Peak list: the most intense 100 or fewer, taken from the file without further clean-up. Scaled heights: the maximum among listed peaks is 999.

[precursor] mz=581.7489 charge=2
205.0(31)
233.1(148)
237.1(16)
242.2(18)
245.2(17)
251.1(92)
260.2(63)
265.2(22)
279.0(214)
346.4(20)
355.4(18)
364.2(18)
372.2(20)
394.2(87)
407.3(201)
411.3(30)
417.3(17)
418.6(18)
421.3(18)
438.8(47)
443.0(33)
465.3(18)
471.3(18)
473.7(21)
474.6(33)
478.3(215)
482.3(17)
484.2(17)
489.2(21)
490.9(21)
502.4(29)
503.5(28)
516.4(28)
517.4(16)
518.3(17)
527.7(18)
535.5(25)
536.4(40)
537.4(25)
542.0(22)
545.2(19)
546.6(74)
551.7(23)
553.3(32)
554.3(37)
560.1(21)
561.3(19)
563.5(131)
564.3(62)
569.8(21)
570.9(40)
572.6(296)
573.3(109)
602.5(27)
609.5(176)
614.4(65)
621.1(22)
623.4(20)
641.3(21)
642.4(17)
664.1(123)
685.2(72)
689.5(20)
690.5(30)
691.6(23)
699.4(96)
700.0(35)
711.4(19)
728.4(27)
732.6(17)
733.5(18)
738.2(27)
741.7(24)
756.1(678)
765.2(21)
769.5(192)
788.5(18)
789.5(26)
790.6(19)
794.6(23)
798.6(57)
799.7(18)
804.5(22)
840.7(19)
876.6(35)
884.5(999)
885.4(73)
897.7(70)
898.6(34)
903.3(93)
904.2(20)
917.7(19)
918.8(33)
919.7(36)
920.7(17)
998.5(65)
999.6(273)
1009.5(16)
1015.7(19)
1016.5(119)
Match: YDDC[Carbamidomethyl]MAFLK (confidence 0.99)
Modified residues: carbamidomethylation on C4; Molecular formula: C51H75N11O16S2; Calculated monoisotopic mass: 1161.4835 Da; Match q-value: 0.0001; Observed mass: 1161.483 Da; Residues the ladder does not order: none
Annotation:
a2: 251.1
y2: 260.2
b2: 279.0
b3: 394.2
y3: 407.3
y4: 478.3
b4: 554.3
p-H2O^2+: 572.6
y5: 609.5
b5: 685.2
b6-H2O: 738.2
b6: 756.1
y6: 769.5
y7: 884.5
b7: 903.3
b7 isotope: 904.2
b8-H2O: 998.5
y8: 999.6
b8: 1016.5

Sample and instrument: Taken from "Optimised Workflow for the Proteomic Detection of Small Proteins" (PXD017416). Sample from Bacillus subtilis subsp. subtilis str. 168. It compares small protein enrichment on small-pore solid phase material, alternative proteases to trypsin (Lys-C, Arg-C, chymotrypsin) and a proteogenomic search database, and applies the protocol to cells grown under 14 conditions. Sample conditions: strain: 168 trp+; material: cells; extract: trypsin digest; method: LTQ Orbitrap Elite, CID. Digestion enzyme: trypsin. Fragmented using CID. Low-resolution MS/MS; allow 0.5 m/z on fragment masses.